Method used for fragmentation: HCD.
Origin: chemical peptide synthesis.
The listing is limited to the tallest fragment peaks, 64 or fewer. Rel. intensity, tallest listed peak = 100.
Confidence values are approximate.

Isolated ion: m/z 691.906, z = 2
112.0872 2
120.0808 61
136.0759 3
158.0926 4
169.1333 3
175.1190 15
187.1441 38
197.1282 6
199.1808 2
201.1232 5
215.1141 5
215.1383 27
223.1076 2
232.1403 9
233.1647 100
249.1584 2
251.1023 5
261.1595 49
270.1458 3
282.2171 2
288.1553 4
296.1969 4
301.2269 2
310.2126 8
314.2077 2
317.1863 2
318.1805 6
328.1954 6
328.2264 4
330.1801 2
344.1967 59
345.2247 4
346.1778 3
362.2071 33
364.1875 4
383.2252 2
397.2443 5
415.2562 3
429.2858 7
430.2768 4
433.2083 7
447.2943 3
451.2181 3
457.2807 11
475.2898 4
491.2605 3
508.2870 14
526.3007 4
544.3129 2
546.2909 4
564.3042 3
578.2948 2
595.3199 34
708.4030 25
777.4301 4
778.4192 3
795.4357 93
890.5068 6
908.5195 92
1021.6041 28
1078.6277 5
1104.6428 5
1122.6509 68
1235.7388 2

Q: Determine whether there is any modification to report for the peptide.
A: None.

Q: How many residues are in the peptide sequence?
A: 12 amino acid residues.

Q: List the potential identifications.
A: FITILSLSYLGR
Chance of being right: 99%

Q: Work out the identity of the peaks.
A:
  175.1190 y1
  232.1403 y2
  345.2247 y3
  508.2870 y4
  595.3199 y5
  708.4030 y6
  795.4357 y7
  908.5195 y8
  1021.6041 y9
  1122.6509 y10
  1235.7388 y11
  261.1595 b2
  362.2071 b3
  475.2898 b4
  158.0926 y1-NH3
  215.1141 y2-NH3
  328.1954 y3-NH3
  491.2605 y4-NH3
  578.2948 y5-NH3
  777.4301 y7-H2O
  890.5068 y8-H2O
  1104.6428 y10-H2O
  344.1967 b3-H2O
  457.2807 b4-H2O
  233.1647 a2
  447.2943 a4
  187.1441 int. IT-CO
  197.1282 int. IT-H2O
  201.1232 int. LS
  215.1383 int. IT
  223.1076 int. SY-CO
  251.1023 int. SY
  270.1458 int. SLS-H2O
  288.1553 int. SLS
  296.1969 int. ILS-H2O
  314.2077 int. ILS
  346.1778 int. LSY-H2O
  364.1875 int. LSY
  415.2562 int. TILS
  451.2181 int. SLSY
  112.0872 imm. R-NH3
  120.0808 imm. F
  136.0759 imm. Y

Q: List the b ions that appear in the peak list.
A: b2, b3 and b4.

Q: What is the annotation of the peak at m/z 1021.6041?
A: The peak at m/z 1021.6041 comes from y9, that is, the last 9 residues (ILSLSYLGR), charge 1+.